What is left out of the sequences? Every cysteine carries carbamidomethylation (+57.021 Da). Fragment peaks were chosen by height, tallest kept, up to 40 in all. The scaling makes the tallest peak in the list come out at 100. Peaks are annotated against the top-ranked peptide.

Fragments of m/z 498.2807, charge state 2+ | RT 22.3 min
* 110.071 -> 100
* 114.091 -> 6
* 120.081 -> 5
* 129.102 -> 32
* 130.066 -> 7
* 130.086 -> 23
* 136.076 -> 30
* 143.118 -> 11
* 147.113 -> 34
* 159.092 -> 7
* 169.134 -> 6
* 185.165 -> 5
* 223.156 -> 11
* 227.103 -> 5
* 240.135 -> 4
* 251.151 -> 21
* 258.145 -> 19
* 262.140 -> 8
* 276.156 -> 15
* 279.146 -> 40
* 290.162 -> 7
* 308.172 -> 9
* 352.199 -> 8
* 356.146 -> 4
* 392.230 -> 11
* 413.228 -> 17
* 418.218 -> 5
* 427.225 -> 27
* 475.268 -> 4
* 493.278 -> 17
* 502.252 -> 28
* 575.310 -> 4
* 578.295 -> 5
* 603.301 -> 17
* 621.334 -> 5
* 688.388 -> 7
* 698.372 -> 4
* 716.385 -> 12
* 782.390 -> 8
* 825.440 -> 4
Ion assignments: [(110.071, "imm. H"), (129.102, "y1-H2O"), (130.086, "y1-NH3"), (143.118, "a2"), (147.113, "y1"), (223.156, "IH-CO internal"), (251.151, "IH internal"), (262.140, "y2"), (290.162, "b3-H2O"), (308.172, "b3"), (413.228, "y7++"), (493.278, "IHIE internal"), (575.310, "y5"), (621.334, "b6"), (688.388, "y6"), (825.440, "y7")]
Leading candidate: GIHIEAIDK
Assignment confidence: confident, 99%
Could also be: n/a
Mods: none; Calculated mass: 994.5447 Da; Precursor mass error: +2.1 ppm; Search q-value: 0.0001; Neutral mass: 994.547 Da

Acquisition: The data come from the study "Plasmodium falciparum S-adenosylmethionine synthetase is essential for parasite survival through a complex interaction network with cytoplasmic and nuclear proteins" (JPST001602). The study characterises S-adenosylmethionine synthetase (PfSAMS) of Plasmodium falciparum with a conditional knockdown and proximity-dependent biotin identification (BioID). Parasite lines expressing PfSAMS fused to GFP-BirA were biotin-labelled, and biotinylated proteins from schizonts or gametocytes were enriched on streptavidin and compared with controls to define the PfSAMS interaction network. Conditions of this sample: organism: Plasmodium falciparum; strain: NF54; extract: streptavidin pull-down of biotinylated proteins; method: nanoLC-MS/MS Orbitrap Exploris 480 DDA positive mode. Proteins were digested with trypsin. Which fragmentation method? HCD.